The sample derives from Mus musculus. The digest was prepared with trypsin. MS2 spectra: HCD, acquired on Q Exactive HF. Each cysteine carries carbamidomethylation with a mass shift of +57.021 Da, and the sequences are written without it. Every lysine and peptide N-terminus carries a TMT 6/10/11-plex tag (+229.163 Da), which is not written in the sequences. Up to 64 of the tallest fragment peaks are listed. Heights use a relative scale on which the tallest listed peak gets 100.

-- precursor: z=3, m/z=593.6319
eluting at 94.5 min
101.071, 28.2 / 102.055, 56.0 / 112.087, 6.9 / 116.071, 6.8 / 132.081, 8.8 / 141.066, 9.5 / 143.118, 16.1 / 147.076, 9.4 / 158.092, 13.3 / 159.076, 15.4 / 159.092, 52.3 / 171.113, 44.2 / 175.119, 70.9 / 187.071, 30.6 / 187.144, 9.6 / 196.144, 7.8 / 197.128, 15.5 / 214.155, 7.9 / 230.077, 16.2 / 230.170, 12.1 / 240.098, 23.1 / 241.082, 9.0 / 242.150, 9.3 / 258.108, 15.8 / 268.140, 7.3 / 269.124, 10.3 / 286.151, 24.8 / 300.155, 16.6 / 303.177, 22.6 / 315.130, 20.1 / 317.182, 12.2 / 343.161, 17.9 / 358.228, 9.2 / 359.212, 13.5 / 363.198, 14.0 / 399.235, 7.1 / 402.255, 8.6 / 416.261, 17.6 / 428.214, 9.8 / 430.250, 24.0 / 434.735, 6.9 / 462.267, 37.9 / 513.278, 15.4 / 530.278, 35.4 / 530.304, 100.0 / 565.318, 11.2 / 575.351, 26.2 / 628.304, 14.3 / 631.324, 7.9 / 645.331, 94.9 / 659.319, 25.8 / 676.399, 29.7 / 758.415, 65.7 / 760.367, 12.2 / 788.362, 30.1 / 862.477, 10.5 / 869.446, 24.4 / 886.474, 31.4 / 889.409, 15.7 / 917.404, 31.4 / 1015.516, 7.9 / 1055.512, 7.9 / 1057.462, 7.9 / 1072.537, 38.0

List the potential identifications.
QGDEEEWTIVSTR (99%)

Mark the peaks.
101.071  Imm-Q
102.055  Imm-E
112.087  Imm-R-NH3
158.092  y1-NH3
159.092  Imm-W
175.119  y1
230.170  whole tag
358.228  b1
363.198  y3
462.267  y4
530.278  b3
575.351  y5
631.324  a4
659.319  b4
676.399  y6
760.367  a5
788.362  b5
862.477  y7
889.409  a6
917.404  b6